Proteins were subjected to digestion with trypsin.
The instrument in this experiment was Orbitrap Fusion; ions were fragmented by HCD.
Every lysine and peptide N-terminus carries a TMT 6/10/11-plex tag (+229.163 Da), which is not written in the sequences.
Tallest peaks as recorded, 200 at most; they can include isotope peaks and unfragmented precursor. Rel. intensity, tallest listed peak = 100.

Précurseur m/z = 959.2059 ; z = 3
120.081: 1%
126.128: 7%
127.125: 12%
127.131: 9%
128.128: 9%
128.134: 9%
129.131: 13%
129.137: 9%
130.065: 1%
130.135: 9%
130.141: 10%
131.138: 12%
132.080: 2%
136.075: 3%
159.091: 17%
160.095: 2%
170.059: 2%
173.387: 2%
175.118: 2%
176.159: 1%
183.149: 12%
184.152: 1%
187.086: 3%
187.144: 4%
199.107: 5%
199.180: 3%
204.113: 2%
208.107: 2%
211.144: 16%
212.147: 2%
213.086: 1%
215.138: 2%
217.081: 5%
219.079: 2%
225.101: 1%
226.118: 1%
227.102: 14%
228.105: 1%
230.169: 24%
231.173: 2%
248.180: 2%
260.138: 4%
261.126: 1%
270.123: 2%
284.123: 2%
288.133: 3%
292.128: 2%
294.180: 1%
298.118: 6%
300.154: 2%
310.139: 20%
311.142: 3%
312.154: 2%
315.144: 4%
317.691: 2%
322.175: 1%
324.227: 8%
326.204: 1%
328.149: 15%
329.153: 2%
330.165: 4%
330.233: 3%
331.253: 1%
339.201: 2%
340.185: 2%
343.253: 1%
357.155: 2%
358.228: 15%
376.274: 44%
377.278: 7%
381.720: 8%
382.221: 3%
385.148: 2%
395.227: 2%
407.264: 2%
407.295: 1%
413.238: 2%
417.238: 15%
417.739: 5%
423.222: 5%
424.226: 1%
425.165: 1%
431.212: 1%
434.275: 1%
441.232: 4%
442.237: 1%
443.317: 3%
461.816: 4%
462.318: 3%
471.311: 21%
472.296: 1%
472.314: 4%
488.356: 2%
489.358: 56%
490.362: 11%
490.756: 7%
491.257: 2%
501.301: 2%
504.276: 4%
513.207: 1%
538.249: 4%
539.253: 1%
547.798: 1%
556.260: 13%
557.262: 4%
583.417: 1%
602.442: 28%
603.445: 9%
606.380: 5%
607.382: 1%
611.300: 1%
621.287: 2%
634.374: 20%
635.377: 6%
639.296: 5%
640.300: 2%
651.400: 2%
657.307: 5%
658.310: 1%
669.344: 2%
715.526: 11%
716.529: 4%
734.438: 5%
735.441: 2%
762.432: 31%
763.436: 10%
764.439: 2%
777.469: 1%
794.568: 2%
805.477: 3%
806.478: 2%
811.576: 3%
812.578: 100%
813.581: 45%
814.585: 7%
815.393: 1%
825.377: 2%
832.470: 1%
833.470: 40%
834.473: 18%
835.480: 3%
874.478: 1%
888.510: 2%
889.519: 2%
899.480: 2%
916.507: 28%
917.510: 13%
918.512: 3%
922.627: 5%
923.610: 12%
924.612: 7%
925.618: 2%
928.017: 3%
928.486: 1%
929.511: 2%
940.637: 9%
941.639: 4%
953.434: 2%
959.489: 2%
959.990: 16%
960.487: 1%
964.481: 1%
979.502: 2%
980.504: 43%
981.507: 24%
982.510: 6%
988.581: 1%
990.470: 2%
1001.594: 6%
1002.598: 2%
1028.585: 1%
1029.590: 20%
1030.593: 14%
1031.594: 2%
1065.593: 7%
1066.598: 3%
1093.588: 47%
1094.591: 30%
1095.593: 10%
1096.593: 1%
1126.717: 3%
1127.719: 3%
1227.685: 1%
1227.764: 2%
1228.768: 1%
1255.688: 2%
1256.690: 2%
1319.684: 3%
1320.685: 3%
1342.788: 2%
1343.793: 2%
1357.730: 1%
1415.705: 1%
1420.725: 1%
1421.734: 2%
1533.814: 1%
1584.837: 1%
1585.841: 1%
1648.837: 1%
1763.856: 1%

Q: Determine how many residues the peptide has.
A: 20 residues in total.

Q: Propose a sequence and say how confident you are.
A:
  QLYQAM[Oxidation]LPETLDTWQPLILK	confident

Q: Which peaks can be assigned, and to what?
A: 376.274 is y1, 489.358 is y2, 602.442 is y3, 715.526 is y4, 812.578 is y5, 940.637 is y6, 1126.717 is y7, 1227.764 is y8, 1342.788 is y9, 358.228 is b1, 471.311 is b2, 634.374 is b3, 762.432 is b4, 833.470 is b5, 980.504 is b6, 1093.588 is b7, 1319.684 is b9, 1420.725 is b10, 1533.814 is b11, 1648.837 is b12, 923.610 is y6-NH3, 916.507 is b6-CH4SO, 1029.590 is b7-CH4SO, 1255.688 is b9-CH4SO, 1584.837 is b12-CH4SO, 330.233 is a1, 443.317 is a2, 606.380 is a3, 734.438 is a4, 805.477 is a5, 1065.593 is a7, 183.149 is internal LP-CO, 187.144 is internal TL-CO, 199.107 is internal PE-CO, 211.144 is internal LP, 215.138 is internal TL, 217.081 is internal DT, 219.079 is internal AM[Oxidation], 226.118 is internal QP, 227.102 is internal PE, 260.138 is internal TW-CO, 261.126 is internal M[Oxidation]L, 270.123 is internal TW-H2O, 288.133 is internal TW, 292.128 is internal YQ, 310.139 is internal PET-H2O, 312.154 is internal TLD-H2O, 315.144 is internal WQ, 322.175 is internal LPE-H2O, 324.227 is internal PLI, 328.149 is internal PET, 330.165 is internal TLD, 339.201 is internal QPL, 340.185 is internal LPE, 431.212 is internal TLDT, 441.232 is internal LPET, 556.260 is internal PETLD, 657.307 is internal PETLDT, 136.075 is immonium Y, 159.091 is immonium W, 230.169 is whole tag, 126.128 is reporter ion, 127.125 is reporter ion, 127.131 is reporter ion, 128.128 is reporter ion, 128.134 is reporter ion, 129.131 is reporter ion, 129.137 is reporter ion, 130.135 is reporter ion, 130.141 is reporter ion, 131.138 is reporter ion, 160.095 is immonium W 13C, 184.152 is internal LP-CO 13C, 212.147 is internal LP 13C, 228.105 is internal PE 13C, 231.173 is whole tag 13C, 311.142 is internal PET-H2O 13C, 329.153 is internal PET 13C, 377.278 is y1 13C, 442.237 is internal LPET 13C, 472.314 is b2 13C, 490.362 is y2 13C, 557.262 is internal PETLD 13C, 603.445 is y3 13C, 607.382 is a3 13C, 635.377 is b3 13C, 658.310 is internal PETLDT 13C, 716.529 is y4 13C, 735.441 is a4 13C, 763.436 is b4 13C, 764.439 is b4 13C2, 806.478 is a5 13C, 813.581 is y5 13C, 814.585 is y5 13C2, 834.473 is b5 13C, 835.480 is b5 13C2, 917.510 is b6-CH4SO 13C, 918.512 is b6-CH4SO 13C2, 924.612 is y6-NH3 13C, 925.618 is y6-NH3 13C2, 941.639 is y6 13C, 981.507 is b6 13C, 982.510 is b6 13C2, 1030.593 is b7-CH4SO 13C, 1031.594 is b7-CH4SO 13C2, 1066.598 is a7 13C, 1094.591 is b7 13C, 1095.593 is b7 13C2, 1096.593 is b7 13C3, 1127.719 is y7 13C, 1228.768 is y8 13C, 1256.690 is b9-CH4SO 13C, 1320.685 is b9 13C, 1343.793 is y9 13C, 1585.841 is b12-CH4SO 13C

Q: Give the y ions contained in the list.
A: y1, y2, y3, y4, y5, y6, y7, y8 and y9.

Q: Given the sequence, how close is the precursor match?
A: By calculation the m/z is 959.2063, which means an error of -0.4 ppm.

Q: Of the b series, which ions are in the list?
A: b1, b2, b3, b4, b5, b6, b7, b9, b10, b11 and b12.

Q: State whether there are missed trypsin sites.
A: Zero.